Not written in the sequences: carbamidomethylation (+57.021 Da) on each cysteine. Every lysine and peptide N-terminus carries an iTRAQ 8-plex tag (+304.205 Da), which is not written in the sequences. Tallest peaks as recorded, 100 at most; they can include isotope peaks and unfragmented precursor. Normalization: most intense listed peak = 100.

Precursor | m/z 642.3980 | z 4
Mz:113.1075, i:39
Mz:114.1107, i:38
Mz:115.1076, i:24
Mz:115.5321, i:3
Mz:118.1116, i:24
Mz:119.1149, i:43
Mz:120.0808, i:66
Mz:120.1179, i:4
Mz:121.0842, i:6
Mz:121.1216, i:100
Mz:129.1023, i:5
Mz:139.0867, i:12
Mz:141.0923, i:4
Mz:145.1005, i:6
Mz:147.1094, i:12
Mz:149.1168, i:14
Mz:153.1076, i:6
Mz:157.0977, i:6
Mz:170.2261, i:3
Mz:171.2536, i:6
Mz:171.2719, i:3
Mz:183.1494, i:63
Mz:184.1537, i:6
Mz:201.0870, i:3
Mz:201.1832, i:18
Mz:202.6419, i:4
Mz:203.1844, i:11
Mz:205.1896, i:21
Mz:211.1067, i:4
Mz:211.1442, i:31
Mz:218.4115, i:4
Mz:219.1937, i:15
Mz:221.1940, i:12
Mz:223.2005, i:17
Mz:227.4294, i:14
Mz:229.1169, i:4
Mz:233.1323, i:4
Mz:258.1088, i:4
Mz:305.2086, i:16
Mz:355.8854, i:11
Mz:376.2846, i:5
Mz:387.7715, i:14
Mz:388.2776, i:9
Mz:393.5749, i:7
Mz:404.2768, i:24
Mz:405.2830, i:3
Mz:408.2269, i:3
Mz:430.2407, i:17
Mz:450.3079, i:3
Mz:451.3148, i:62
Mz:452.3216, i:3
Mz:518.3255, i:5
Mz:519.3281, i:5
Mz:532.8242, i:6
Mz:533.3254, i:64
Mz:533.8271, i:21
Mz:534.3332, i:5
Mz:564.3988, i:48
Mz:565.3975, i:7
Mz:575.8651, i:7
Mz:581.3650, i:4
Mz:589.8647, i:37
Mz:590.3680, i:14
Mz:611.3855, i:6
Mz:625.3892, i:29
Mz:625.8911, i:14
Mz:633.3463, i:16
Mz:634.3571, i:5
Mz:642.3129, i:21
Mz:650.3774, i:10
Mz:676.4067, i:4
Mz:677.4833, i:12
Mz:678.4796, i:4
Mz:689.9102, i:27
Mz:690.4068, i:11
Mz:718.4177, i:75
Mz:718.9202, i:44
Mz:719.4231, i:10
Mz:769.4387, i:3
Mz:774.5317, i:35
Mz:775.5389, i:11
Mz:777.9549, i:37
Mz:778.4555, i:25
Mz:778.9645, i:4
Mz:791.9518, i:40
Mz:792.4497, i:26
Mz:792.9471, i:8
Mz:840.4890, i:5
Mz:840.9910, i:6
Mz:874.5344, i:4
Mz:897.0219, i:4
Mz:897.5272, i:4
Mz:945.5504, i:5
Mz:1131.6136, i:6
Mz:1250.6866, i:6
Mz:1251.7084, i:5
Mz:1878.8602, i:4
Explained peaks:
  451.3148 y1+ +K
  564.3988 y2+ +L
  677.4833 y3+ +L
  774.5317 y4+ +P
  387.7715 y4++
  404.2768 b1+ +V
  518.3255 b2+ +N
  633.3463 b3+ +D
  533.3254 b4++ +K
  589.8647 b5++ +L
  625.3892 b6++ +A
  689.9102 b7++ +E
  718.4177 b8++ +G
  791.9518 b9++ +F
  840.4890 b10++ +P
  897.0219 b11++ +L
  945.5504 b12++ +P
  581.3650 b5-NH3++
  376.2846 a1+
  183.1494 int PL-CO
  201.0870 int AE
  211.1442 int PL
  258.1088 int AEG
  305.2086 cleaved tag
  113.1075 tag reporter
  114.1107 tag reporter
  115.1076 tag reporter
  118.1116 tag reporter
  119.1149 tag reporter
  120.1179 tag reporter
  121.1216 tag reporter
  184.1537 int PL-CO isotope
  405.2830 b1+ isotope
  452.3216 y1+ isotope
  533.8271 b4++ isotope
  534.3332 b4++ 2nd isotope
  565.3975 y2+ isotope
  590.3680 b5++ isotope
  625.8911 b6++ isotope
  690.4068 b7++ isotope
  718.9202 b8++ isotope
  719.4231 b8++ 2nd isotope
  775.5389 y4+ isotope
  792.4497 b9++ isotope
  792.9471 b9++ 2nd isotope
  840.9910 b10++ isotope
  897.5272 b11++ isotope
Proposed peptide: VNDKLAEGFPLPLLK
Estimated confidence: firm
Elemental formula: C99[13C]21H200N27[15N]3O30 | Monoisotopic mass: 2565.5662 Da | Precursor mass error: -1.3 ppm | Intensity explained: 69% | Cleavages seen: 14 of 14 | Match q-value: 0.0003 | Measured neutral mass: 2565.563 Da | Order not shown by the fragments: none

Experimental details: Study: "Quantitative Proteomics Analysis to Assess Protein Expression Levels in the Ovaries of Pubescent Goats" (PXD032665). Species of origin: Capra hircus. Experimental condition: strain: Anhui white goat; material: ovary; itraq mix: prepubertal and pubertal ovaries. The protease used was trypsin. The measurements were made on Q Exactive HF.